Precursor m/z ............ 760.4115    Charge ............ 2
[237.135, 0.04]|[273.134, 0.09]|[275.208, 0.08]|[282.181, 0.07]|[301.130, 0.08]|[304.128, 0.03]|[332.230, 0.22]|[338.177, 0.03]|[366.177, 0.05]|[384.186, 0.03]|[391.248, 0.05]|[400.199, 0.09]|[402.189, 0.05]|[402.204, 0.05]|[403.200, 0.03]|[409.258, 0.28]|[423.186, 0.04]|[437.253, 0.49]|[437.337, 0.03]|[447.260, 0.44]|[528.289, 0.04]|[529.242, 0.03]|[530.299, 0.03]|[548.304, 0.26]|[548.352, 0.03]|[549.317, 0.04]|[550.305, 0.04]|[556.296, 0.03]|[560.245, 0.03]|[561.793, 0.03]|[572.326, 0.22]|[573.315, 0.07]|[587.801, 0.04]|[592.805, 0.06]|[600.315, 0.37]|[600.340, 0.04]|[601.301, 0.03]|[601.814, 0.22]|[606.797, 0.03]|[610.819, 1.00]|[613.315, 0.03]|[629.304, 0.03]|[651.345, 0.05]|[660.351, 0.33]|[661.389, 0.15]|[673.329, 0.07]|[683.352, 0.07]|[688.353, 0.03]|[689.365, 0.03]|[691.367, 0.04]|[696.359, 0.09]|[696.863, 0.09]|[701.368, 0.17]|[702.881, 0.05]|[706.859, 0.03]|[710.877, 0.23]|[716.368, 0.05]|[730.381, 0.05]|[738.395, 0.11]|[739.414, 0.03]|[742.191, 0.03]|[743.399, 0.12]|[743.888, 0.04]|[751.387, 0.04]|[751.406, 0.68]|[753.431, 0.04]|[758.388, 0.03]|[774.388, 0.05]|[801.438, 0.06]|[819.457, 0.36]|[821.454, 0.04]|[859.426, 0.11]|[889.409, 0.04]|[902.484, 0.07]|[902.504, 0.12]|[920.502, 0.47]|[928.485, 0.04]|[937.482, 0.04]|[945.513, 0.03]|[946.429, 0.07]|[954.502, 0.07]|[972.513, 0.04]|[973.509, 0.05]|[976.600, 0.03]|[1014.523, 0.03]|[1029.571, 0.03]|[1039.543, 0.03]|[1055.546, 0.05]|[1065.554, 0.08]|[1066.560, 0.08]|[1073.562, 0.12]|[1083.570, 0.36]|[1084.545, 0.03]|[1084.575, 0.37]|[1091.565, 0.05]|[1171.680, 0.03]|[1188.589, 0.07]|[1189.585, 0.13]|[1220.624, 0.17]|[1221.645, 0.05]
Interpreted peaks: 275.208 [y(2)], 332.230 [y(3)], 447.260 [y(4)], 548.304 [y(5)], 661.389 [y(6)], 819.457 [y(8)], 920.502 [y(9)], 1083.570 [y(10)], 1220.624 [y(11)], 610.819 [y(11)^2], 660.351 [y(12)^2], 710.877 [y(13)^2], 437.253 [b(4)], 600.315 [b(5)], 701.368 [b(6)], 758.388 [b(7)], 859.426 [b(8)], 972.513 [b(9)], 1073.562 [b(10)], 1188.589 [b(11)], 530.299 [y(5)-H2O], 801.438 [y(8)-H2O], 902.504 [y(9)-H2O], 1065.554 [y(10)-H2O], 601.814 [y(11)-H2O^2], 651.345 [y(12)-H2O^2], 282.181 [b(3)-H2O], 683.352 [b(6)-H2O], 954.502 [b(9)-H2O], 1055.546 [b(10)-H2O], 409.258 [a(4)], 751.406 [precursor-H2O^2], 237.135 [internal-VH], 273.134 [internal-HY-CO], 301.130 [internal-HY], 400.199 [internal-VHY], 423.186 [internal-YTGT], 973.509 [b(9) iso1], 1066.560 [y(10)-H2O iso1], 1084.575 [y(10) iso1]
Potential peptides:
1) VTVHYTGTLTN[Deamidated]GKK [0.99]
Modifications: deamidation on N11; Theoretical neutral mass: 1518.8042 Da; Precursor mass error: +2.8 ppm; Bonds covered: 12 of 13; Observed mass: 1518.808 Da; Residues whose order the peaks leave open: none

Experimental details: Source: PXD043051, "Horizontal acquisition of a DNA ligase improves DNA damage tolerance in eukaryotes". Sampled organism(s): Adineta vaga. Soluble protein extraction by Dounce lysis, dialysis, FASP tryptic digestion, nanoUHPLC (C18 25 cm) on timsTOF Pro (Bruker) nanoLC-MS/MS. Experimental condition: material: whole animal soluble protein extract. Digested with trypsin. The instrument used was timsTOF Pro.